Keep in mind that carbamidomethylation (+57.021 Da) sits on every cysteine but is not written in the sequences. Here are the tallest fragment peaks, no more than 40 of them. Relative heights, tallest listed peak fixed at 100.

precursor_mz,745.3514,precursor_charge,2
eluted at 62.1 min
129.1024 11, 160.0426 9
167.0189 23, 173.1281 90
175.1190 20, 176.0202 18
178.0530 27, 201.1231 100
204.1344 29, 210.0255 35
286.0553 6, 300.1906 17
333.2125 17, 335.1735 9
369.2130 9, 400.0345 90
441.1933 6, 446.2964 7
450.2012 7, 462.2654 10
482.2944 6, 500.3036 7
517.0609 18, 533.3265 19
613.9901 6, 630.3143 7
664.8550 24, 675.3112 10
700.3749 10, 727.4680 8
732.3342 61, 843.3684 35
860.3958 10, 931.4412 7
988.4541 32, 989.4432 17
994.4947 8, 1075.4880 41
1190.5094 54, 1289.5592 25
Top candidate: SIVDSGAQGPQDMGK - high, 99%
Mods: none
Monoisotopic mass: 1488.6879 Da
Mass error: +0.3 ppm
Share of listed intensity explained: 58%
Backbone bonds with an ion: 11 of 14
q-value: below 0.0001
Organism: Pseudomonas aeruginosa
Neutral mass: 1488.688 Da
Order not fixed by the main ion series: S1-I2, P10-Q11, G14-K15
Peaks accounted for: 201.12 = b2, 173.13 = a2, 732.33 = y7, 1190.51 = y12, 1075.49 = y11, 843.37 = y8-NH3, 988.45 = y10, 204.13 = y2, 1289.56 = y13, 300.19 = b3, 129.10 = y1-H2O, 675.31 = y6, 860.40 = y8, 335.17 = y3, 931.44 = y9, 630.31 = b7, 450.20 = y4

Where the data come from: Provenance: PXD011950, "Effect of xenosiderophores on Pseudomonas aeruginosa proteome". Sample origin: Pseudomonas aeruginosa PAO1. Experimental condition: strain: PAO1; material: cell lysate; medium: iron-starvation medium. The digesting enzyme was trypsin. Instrument = Q Exactive.